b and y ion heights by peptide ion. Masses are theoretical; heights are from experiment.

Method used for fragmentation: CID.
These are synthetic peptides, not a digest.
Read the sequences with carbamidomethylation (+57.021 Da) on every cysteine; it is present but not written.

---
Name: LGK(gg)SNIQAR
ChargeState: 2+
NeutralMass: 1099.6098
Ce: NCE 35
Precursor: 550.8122
mzs: [175.119, 246.156, 374.215, 413.251, 428.238, 465.759, 487.299, 494.270, 500.283, 601.342, 614.326, 688.374, 727.410, 855.468, 926.505, 930.512, 987.533]
intensities: [60, 160, 410, 610, 20, 950, 170, 670, 130, 290, 70, 1000, 180, 90, 70, 30, 30]
annotation: ["y1", "y2", "y3", "b3", "b7++", "y7++", "y4", "y8++", "b4", "y5", "b5", "y6", "b6", "b7", "b8", "y7", "y8"]

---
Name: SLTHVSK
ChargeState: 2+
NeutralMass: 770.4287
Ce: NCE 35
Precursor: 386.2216
mzs: [147.113, 201.123, 234.145, 286.164, 302.171, 333.213, 342.706, 439.230, 470.272, 538.298, 571.320, 625.330, 684.404]
intensities: [32, 204, 75, 140, 32, 65, 65, 32, 129, 86, 1000, 75, 32]
annotation: ["y1", "b2", "y2", "y5++", "b3", "y3", "y6++", "b4", "y4", "b5", "y5", "b6", "y6"]

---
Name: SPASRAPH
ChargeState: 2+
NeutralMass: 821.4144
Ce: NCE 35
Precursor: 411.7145
mzs: [156.077, 185.092, 253.130, 256.129, 284.154, 285.653, 319.672, 324.167, 334.180, 343.161, 368.198, 480.268, 499.262, 567.300, 570.299, 638.337, 667.352]
intensities: [167, 119, 214, 95, 48, 36, 381, 71, 548, 95, 1000, 131, 119, 345, 322, 405, 190]
annotation: ["y1", "b2", "y2", "b3", "y5++", "b6++", "y6++", "y3", "b7++", "b4", "y7++", "y4", "b5", "y5", "b6", "y6", "b7"]

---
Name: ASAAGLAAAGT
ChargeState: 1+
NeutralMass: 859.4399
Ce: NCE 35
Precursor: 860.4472
mzs: [471.256, 542.293, 560.304, 613.330, 631.341, 684.367, 702.378, 741.389, 789.410]
intensities: [50, 190, 30, 370, 40, 950, 30, 1000, 10]
annotation: ["b6", "b7", "y7", "b8", "y8", "b9", "y9", "b10", "y10"]

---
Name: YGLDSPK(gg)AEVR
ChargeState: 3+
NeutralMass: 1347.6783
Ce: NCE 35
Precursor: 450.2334
mzs: [175.119, 202.119, 221.092, 274.187, 334.176, 358.706, 403.230, 407.233, 438.217, 450.749, 473.735, 474.267, 508.262, 536.235, 538.256, 564.804, 587.791, 593.315, 633.288, 716.405, 813.458, 900.490]
intensities: [110, 20, 240, 380, 130, 190, 360, 820, 750, 20, 40, 1000, 430, 290, 170, 360, 50, 570, 90, 50, 30, 20]
annotation: ["y1", "y3++", "b2", "y2", "b3", "y5++", "y3", "y6++", "b7++", "y7++", "b8++", "y4", "y8++", "b5", "b9++", "y9++", "b10++", "y10++", "b6", "y5", "y6", "y7"]

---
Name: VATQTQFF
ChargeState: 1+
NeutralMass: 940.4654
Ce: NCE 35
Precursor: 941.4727
mzs: [313.155, 400.219, 441.213, 501.267, 542.261, 629.325, 670.320, 776.394, 842.404]
intensities: [51, 63, 114, 152, 165, 544, 253, 1000, 25]
annotation: ["y2", "b4", "y3", "b5", "y4", "b6", "y5", "b7", "y7"]